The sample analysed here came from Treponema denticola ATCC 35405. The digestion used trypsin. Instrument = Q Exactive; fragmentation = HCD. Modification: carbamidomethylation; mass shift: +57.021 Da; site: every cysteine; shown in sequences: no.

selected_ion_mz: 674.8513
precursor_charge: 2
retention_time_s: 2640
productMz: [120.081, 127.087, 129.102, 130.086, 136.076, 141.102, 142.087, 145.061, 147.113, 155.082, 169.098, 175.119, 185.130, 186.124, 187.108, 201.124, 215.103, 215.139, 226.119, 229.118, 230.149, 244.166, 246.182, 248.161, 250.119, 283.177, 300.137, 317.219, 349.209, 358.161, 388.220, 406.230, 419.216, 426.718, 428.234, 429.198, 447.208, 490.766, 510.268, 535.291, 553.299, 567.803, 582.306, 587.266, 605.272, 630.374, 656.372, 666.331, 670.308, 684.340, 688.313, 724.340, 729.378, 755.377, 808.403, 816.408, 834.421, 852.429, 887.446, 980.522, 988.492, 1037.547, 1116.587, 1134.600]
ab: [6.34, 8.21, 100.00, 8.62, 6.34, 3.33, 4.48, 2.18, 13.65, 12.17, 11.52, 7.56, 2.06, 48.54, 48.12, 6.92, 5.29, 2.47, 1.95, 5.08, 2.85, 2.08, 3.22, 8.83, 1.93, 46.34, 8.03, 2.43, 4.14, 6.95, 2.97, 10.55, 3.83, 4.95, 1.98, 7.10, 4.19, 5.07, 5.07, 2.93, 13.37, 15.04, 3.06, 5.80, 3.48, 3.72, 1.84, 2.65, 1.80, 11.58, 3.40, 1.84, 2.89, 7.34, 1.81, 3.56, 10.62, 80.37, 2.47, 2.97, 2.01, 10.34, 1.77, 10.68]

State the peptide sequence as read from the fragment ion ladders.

The precursor, m/z 674.8513 with charge state 2+, has neutral mass 1347.688 Da.

y series, read from the C-terminus, beginning at water plus a proton (19.018):
y1 147.113: +128.095 = K
y2 248.161: +101.048 = T
y3 349.209: +101.048 = T
y4 406.230: +57.021 = G
y5 553.299: +147.069 = F
y6 684.340: +131.041 = M
y7 755.377: +71.037 = A
y8 852.429: +97.052 = P
y9 980.522: +128.093 = K
y10 1037.547: +57.025 = G
y11 1134.600: +97.053 = P
The gap from the last y ion to the whole peptide (MH+) is 214.10, which corresponds to possibly D + V (order not shown)

So far the sequence reads [214.10]PGKPAMFGTTK, with masses in place of the unread parts.

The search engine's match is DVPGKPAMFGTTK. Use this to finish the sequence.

- DV: calculated 214.095, observed 214.10
Peptide mass: 1347.686 Da (calculated).

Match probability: 99%
Annotated peaks:
120.081  imm(F)
127.087  int(PG-CO)
129.102  y1-H2O
130.086  y1-NH3
141.102  int(PA-CO)
147.113  y1
155.082  int(PG)
169.098  int(PA)
186.124  int(GK)
187.108  a2
215.103  b2
230.149  y2-H2O
248.161  y2
283.177  int(PGK)
300.137  int(PAM)
349.209  y3
388.220  y4-H2O
406.230  y4
426.718  y8(2+)
428.234  int(KPAM)
447.208  int(PAMF)
490.766  y9(2+)
510.268  y10-H2O(2+)
535.291  y5-H2O
553.299  y5
567.803  y11(2+)
582.306  int(PGKPAM)
605.272  int(PAMFGT)
666.331  precursor-NH3(2+)
684.340  y6
755.377  y7
834.421  y8-H2O
852.429  y8
980.522  y9
1037.547  y10
1116.587  y11-H2O
1134.600  y11